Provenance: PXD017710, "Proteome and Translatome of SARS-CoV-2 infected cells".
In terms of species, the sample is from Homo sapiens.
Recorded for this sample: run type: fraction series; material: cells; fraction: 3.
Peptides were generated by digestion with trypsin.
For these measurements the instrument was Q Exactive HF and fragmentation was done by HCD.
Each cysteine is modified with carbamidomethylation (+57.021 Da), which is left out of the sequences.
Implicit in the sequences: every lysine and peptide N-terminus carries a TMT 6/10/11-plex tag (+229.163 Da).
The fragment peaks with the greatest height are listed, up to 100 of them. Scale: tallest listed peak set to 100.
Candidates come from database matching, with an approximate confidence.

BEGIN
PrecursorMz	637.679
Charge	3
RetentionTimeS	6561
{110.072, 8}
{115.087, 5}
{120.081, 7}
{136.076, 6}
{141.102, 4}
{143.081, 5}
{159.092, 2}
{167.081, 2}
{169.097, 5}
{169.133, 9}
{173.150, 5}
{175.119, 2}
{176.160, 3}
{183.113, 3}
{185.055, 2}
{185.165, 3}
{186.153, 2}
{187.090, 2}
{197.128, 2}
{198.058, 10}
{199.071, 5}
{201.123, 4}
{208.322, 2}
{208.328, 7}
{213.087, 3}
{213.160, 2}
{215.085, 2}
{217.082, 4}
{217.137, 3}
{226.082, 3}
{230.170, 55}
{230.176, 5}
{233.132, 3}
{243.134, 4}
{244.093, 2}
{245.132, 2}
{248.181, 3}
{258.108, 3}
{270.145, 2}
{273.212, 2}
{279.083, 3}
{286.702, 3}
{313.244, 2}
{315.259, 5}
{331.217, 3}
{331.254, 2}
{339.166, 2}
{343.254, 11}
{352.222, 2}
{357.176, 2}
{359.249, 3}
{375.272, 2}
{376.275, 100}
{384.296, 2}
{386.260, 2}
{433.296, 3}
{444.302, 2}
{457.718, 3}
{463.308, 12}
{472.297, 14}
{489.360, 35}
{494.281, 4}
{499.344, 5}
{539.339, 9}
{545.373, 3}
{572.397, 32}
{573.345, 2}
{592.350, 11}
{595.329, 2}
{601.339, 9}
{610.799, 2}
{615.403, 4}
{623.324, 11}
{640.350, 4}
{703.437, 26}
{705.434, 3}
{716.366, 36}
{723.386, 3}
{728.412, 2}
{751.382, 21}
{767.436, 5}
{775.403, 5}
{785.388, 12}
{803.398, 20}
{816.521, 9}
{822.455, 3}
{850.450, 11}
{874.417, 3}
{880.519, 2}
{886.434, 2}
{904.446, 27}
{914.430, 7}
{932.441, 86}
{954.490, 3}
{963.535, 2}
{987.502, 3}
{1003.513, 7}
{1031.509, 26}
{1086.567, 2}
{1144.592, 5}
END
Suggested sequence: IEEDSEVLM[+15.9949]MIK (prob. 55%); alternatively IEEDSEVLMM[+15.9949]IK (prob. 40%)
The peaks do not settle the modification site.
Protein match: Protein CutA (CUTA, O60888)
Taxon: Homo sapiens
Peak identities, assuming the first:
185.165	internal VL-CO
199.071	internal SE-H2O
213.160	internal VL
217.082	internal SE
217.137	internal MI-CO
230.170	cleaved tag
245.132	internal MI
279.083	internal M[+15.9949]M
315.259	a1
343.254	b1
359.249	y1-NH3
376.275	y1
444.302	a2
472.297	b2
489.360	y2
573.345	a3
601.339	b3
703.437	y4-CH4SO
716.366	b4
767.436	y4
775.403	a5
785.388	b5-H2O
803.398	b5
816.521	y5-CH4SO
880.519	y5
904.446	a6
914.430	b6-H2O
932.441	b6
1003.513	a7
1031.509	b7
1144.592	b8